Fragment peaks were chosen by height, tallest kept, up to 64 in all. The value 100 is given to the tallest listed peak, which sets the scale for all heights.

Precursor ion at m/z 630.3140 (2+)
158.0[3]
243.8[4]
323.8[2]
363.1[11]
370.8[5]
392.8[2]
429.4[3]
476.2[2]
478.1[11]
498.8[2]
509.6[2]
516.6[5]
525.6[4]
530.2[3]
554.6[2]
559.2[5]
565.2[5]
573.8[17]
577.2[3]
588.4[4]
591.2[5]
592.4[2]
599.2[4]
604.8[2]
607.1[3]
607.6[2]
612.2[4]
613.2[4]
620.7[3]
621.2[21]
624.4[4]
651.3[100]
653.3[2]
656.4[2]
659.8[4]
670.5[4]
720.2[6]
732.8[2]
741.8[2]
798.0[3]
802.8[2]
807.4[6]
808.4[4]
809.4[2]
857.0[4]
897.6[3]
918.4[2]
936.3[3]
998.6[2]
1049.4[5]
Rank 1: IPIESEIDTSR
Match probability: 0.99
Also possible: -
Mods: none
Formula: C53H90N14O21
Mass error: -21.5 ppm
Explained intensity: 60%
Cleavages seen: 7 of 10
Protein: 2Fe-2S ferredoxin iron-sulfur protein (TOL2_C11350, K0N586)
Species: Desulfobacula toluolica
Residues whose order the peaks leave open: E4-S5, T9-R11
Explained peaks:
363.1 → y3
478.1 → y4
591.2 → y5
720.2 → y6
936.3 → y8
1049.4 → y9
573.8 → y10²⁺
158.0 → y1-NH3
918.4 → y8-H2O
651.3 → b6-H2O
621.2 → parent-H2O²⁺
592.4 → y5 isotope

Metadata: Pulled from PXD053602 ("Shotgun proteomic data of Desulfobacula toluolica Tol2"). The specimen is from Desulfobacula toluolica Tol2. The study compares proteomes of the sulfate-reducing bacterium Desulfobacula toluolica Tol2 grown on different organic substrates, as part of a comparative proteogenomic analysis of six Desulfobacteraceae members. Soluble proteins were analysed by gel-free shotgun proteomics for each substrate condition. The protease used was trypsin. The instrument in this experiment was Bruker Daltonics amaZon series. The fragment scans are low resolution (about ±0.5 m/z).